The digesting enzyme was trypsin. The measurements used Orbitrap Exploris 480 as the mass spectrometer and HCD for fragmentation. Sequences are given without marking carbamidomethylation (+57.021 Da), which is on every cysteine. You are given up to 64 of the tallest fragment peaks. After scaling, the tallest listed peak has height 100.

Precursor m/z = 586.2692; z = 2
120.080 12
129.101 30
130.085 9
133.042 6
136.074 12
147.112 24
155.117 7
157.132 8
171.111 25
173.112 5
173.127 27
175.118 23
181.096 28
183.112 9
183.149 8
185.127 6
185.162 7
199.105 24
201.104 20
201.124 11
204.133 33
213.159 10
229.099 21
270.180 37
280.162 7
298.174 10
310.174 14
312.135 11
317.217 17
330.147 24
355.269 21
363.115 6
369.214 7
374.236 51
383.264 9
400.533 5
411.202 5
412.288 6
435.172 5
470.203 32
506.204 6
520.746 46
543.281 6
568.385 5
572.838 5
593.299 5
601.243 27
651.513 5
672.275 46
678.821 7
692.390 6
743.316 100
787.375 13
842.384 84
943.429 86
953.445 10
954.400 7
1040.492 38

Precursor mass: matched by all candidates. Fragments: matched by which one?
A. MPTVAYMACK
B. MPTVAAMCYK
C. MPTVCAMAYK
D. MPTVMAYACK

Result: B, MPTVAAMCYK.

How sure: very high
Explained peaks: 147.112 -> y1, 310.174 -> y2, 470.203 -> y3, 601.243 -> y4, 672.275 -> y5, 743.316 -> y6, 842.384 -> y7, 943.429 -> y8, 1040.492 -> y9, 520.746 -> y9^2, 229.099 -> b2, 330.147 -> b3, 129.101 -> y1-H2O, 130.085 -> y1-NH3, 312.135 -> b3-H2O, 411.202 -> b4-H2O, 201.104 -> a2, 171.111 -> int(VA), 181.096 -> int(PT-H2O), 199.105 -> int(PT), 280.162 -> int(PTV-H2O), 298.174 -> int(PTV), 363.115 -> int(AMC), 369.214 -> int(PTVA), 133.042 -> C(cam) immonium, 136.074 -> Y immonium